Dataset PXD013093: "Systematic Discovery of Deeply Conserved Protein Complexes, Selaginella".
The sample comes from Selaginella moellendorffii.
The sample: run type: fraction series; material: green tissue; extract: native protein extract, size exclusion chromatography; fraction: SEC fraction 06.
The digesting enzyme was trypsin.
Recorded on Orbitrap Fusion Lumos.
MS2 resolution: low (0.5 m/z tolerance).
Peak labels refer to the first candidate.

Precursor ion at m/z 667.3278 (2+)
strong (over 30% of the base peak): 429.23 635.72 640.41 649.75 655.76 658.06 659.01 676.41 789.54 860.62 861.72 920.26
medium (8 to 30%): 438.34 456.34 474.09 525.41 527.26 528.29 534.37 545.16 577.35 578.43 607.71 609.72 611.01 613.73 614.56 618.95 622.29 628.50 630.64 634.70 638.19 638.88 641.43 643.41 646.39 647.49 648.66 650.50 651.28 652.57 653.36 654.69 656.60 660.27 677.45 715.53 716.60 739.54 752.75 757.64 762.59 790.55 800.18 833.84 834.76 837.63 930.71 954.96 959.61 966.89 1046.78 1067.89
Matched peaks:
577.35	y5
676.41	y6
789.54	y7
860.62	y8
959.61	y9
1046.78	y10
757.64	b8
456.34	b5-H2O
527.26	b6-H2O
640.41	b7-H2O
739.54	b8-H2O
528.29	b6-H2O M+1
641.43	b7-H2O M+1
677.45	y6 M+1
790.55	y7 M+1
861.72	y8 M+1
Top candidate: ESASVAIVEDGEK
Assignment confidence: high
Mods: none | Chemical formula: C55H92N14O24 | Error: +0.1 ppm | Cleavages seen: 6 of 12 | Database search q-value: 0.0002 | Protein match: Uncharacterized protein (SELMODRAFT_444278, D8S8M4) | Residues: 5304-5316 | Protein's organism: Selaginella moellendorffii | Order not fixed by the main ion series: E1-A3, E9-K13